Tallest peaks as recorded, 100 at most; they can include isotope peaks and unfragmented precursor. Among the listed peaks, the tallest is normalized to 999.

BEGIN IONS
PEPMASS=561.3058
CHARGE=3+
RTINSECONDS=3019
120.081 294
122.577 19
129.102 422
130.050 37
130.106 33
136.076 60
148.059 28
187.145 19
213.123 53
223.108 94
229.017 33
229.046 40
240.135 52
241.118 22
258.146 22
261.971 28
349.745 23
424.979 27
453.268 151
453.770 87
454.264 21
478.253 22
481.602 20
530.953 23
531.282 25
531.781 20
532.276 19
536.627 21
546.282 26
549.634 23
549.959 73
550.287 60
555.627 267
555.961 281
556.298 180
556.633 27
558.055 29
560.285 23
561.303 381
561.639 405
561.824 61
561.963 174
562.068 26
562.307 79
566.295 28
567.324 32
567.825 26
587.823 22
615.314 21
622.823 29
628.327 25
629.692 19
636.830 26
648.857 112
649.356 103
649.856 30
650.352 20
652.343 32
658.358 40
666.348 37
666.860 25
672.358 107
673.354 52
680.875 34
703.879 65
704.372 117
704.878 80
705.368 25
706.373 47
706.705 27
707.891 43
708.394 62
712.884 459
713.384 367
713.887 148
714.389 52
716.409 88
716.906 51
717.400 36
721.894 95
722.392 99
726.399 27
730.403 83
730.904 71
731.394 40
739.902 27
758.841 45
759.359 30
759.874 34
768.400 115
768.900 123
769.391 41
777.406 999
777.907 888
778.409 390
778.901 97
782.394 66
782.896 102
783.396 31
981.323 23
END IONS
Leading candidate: KEQYIDRTRVAVFG
Est. probability: 0.99
Theoretical neutral mass: 1680.8948 Da
Precursor error: +0.5 ppm
Intensity explained: 71%
Bonds covered: 7 of 13
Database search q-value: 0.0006
Precursor neutral mass: 1680.896 Da
Residues whose order the peaks leave open: I5-D6, R7-A11, F13-G14
Peak identities:
- y13²⁺, 777.406
- y13²⁺+i, 777.907
- y12²⁺, 712.884
- parent³⁺+i, 561.639
- y13²⁺+2i, 778.409
- parent³⁺, 561.303
- y12²⁺+i, 713.384
- imm(F), 120.081
- parent-NH3³⁺+i, 555.961
- parent-NH3³⁺, 555.627
- parent-NH3³⁺+2i, 556.298
- y8²⁺, 453.268
- y12²⁺+2i, 713.887
- y13-NH3²⁺, 768.900
- y12-NH3²⁺, 704.372
- y13-H2O²⁺, 768.400
- y11²⁺, 648.857
- b11-NH3²⁺, 672.358
- y11²⁺+i, 649.356
- b12-NH3²⁺+i, 722.392
- b12-NH3²⁺, 721.894
- y2, 223.108
- y8²⁺+i, 453.770
- b12²⁺, 730.403
- y12-NH3²⁺+i, 704.878
- b12²⁺+i, 730.904
- y12-H2O²⁺, 703.879
- imm(Y), 136.076
- b2-H2O, 240.135
- y12²⁺+3i, 714.389
- b11²⁺, 680.875
- y10²⁺, 567.324
- y11²⁺+2i, 649.856
- b6-H2O, 759.359
- parent-NH3³⁺+3i, 556.633
- y10²⁺+i, 567.825
- b2, 258.146
- b2-NH3, 241.118
- y11²⁺+3i, 650.352

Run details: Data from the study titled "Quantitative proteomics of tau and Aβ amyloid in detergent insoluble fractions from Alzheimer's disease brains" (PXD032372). Species sampled: Homo sapiens. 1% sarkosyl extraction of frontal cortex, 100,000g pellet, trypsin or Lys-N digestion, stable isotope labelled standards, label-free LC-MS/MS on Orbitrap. The sample: material: frontal cortex; clinical group: Alzheimer's disease. Protease used: Lys-N. Which instrument and fragmentation? Orbitrap Eclipse and HCD.